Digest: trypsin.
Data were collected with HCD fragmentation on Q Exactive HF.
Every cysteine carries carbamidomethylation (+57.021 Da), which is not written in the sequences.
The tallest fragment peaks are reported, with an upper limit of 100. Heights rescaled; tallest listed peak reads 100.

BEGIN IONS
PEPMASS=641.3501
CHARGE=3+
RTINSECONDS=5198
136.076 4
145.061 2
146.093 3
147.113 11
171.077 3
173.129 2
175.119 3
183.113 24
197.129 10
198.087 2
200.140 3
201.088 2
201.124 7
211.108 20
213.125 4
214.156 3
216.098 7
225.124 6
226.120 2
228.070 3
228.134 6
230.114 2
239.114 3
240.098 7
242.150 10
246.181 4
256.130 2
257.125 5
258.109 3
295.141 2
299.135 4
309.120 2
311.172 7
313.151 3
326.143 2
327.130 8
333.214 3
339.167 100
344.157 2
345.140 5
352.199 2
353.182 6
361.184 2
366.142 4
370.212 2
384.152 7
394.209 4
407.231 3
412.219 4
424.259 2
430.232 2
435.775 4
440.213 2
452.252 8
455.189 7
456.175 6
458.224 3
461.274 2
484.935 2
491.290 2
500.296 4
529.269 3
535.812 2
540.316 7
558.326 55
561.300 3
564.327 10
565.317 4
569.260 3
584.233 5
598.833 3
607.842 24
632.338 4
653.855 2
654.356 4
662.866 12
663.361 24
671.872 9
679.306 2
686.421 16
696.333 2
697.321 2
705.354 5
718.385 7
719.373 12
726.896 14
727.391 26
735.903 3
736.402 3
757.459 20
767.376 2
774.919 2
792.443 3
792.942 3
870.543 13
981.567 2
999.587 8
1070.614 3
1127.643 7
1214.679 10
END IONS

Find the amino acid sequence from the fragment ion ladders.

Since the precursor at m/z 641.3501 has charge 3+, its neutral mass is 1921.028 Da.

y series read C-terminus first; origin at water plus a proton (19.018):
y1 147.113: +128.095 = K
y2 246.181: +99.068 = V
y3 333.214: +87.033 = S
y? 461.274: +128.060 = possibly Q, or A + G (order not shown)
y? 558.326: +97.052 = P
y? 686.421: +128.095 = K
y? 757.459: +71.038 = A
y? 870.543: +113.084 = L/I
y? 999.587: +129.044 = E
y? 1070.614: +71.027 = A
y? 1127.643: +57.029 = G
y? 1214.679: +87.036 = S
Between the last y ion and the whole peptide (MH+): 707.36 = residues not identified by this step

We read the b series from the N-terminus, starting from a proton (1.007):
b? 211.108: +210.101 = residues not identified by this step
b? 339.167: +128.059 = Q
b? 452.252: +113.085 = L/I

b 452.252 plus y 1214.679 differs from the neutral mass plus two protons by 256.11 = tentatively Q + Q

Result: [210.101 Da]QL[256.11 Da]SGAELAKP[128.060 Da]SVK, incomplete where a mass is shown. Each L may be isoleucine.

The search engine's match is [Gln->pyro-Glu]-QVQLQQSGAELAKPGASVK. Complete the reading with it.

[Gln->pyro-Glu]-QV accounts for the 210.101 gap (calc. 210.100).
QQ accounts for the 256.11 gap (calc. 256.117).
GA accounts for the 128.060 gap (calc. 128.059).
The peptide's calculated mass is 1921.027 Da.

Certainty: very high, 99%
Peak assignments: 145.061 internal-SG, 147.113 y1, 183.113 a2, 198.087 internal-QS-H2O, 200.140 internal-AK, 201.088 internal-AE, 211.108 b2, 214.156 internal-QL-CO, 216.098 internal-QS, 226.120 internal-PGA, 228.134 internal-VQ, 240.098 internal-GAE-H2O, 242.150 internal-QL, 246.181 y2, 257.125 internal-QQ, 258.109 internal-GAE, 311.172 a3, 313.151 internal-PGAS, 333.214 y3, 339.167 b3, 344.157 internal-QQS, 345.140 internal-SGAE, 370.212 internal-QLQ, 412.219 internal-PGASV, 424.259 a4, 435.775 y9++, 452.252 b4, 461.274 y5, 491.290 y10-H2O++, 500.296 y10++, 535.812 y11++, 540.316 y6-H2O, 558.326 y6, 564.327 y12++, 598.833 y13-H2O++, 607.842 y13++, 662.866 y14-H2O++, 663.361 y14-NH3++, 671.872 y14++, 686.421 y7, 726.896 y15-H2O++, 727.391 y15-NH3++, 735.903 y15++, 736.402 y15++ 13C, 757.459 y8, 792.443 y16++, 792.942 y16++ 13C, 870.543 y9, 981.567 y10-H2O, 999.587 y10, 1070.614 y11, 1127.643 y12, 1214.679 y13